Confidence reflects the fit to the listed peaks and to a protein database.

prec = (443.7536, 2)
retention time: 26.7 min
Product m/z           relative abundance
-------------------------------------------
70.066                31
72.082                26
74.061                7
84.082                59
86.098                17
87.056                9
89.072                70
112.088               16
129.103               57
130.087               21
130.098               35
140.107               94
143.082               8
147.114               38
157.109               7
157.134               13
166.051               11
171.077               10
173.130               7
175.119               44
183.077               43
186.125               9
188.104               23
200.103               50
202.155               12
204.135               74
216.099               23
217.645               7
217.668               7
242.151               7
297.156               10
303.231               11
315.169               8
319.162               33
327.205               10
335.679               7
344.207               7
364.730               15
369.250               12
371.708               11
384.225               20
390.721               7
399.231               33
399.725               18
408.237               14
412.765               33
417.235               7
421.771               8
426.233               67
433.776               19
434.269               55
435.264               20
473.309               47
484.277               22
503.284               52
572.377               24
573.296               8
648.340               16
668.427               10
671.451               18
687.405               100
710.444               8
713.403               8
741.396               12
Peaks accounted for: 147.114: y1, 204.135: y2, 319.162: y3, 503.284: y4, 687.405: y5, 344.207: y5^2, 408.237: y6^2, 200.103: b2, 384.225: b3, 129.103: y1-H2O, 130.087: y1-NH3, 186.125: y2-H2O, 399.231: y6-H2O^2, 399.725: y6-NH3^2, 183.077: b2-NH3, 484.277: internal K[Propionyl]K[Propionyl]D, 84.082: immonium K-NH3
Sequences that fit:
  AQK[Propionyl]K[Propionyl]DGK 0.90
Chemical formula: C38H67N11O13; Calculated monoisotopic mass: 885.4920 Da; Backbone bonds with an ion: 6 of 6; Order taken from the database: none

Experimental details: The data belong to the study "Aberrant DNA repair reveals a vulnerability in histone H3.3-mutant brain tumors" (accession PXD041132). The sample derives from Homo sapiens. Digestion of the proteins employed trypsin. Instrument used: Q Exactive HF. Fragmentation used: HCD.